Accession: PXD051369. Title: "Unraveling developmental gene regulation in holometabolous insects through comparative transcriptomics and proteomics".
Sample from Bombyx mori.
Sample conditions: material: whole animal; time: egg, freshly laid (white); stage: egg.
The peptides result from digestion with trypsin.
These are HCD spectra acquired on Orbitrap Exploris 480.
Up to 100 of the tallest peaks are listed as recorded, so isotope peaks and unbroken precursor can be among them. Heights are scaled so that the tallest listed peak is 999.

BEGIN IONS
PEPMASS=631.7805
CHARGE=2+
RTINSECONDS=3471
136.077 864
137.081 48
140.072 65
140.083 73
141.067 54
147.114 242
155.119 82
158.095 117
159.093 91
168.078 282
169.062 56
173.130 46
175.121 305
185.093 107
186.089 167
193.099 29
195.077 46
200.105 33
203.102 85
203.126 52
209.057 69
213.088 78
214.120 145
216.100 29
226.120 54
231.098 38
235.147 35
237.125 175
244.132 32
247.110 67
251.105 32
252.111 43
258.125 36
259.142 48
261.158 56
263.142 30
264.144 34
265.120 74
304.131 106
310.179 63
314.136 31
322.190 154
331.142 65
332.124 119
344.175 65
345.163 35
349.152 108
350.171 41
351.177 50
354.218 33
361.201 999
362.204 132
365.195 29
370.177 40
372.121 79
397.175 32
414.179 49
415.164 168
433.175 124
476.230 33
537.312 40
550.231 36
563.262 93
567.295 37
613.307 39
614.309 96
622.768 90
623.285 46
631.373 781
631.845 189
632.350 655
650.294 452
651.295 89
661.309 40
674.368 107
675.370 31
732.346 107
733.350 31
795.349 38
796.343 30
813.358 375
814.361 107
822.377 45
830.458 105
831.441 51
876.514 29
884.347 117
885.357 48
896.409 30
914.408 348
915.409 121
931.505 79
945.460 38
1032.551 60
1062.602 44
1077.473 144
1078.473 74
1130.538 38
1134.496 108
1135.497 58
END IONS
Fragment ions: 361.201 y2, 136.077 imm(Y), 650.294 y5, 813.358 y6, 914.408 y7, 175.121 y1, 168.078 b2-H2O, 237.125 int(YT-CO), 186.089 b2, 1077.473 y8, 362.204 y2 iso1, 433.175 b4-NH3, 915.409 y7 iso1, 332.124 b3-NH3, 158.095 a2, 884.347 b8-H2O, 349.152 b3, 1134.496 y9, 814.361 y6 iso1, 563.262 y4, 159.093 imm(W), 651.295 y5 iso1, 265.120 int(YT), 1078.473 y8 iso1, 247.110 int(YT-H2O), 331.142 b3-H2O, 344.175 y2-NH3, 1135.497 y9 iso1, 169.062 b2-NH3, 885.357 b8-H2O iso1, 137.081 imm(Y) iso1, 795.349 y6-H2O, 476.230 y3, 251.105 int(YS)
Peptide: QGYTYSSDWR
Confidence: very strong, 99%
Formula: C56H75N15O19
Monoisotopic mass: 1261.5364 Da
Bonds covered: 9 of 9
Specificity: one end was not made by the enzyme
Stretches of unproven order: none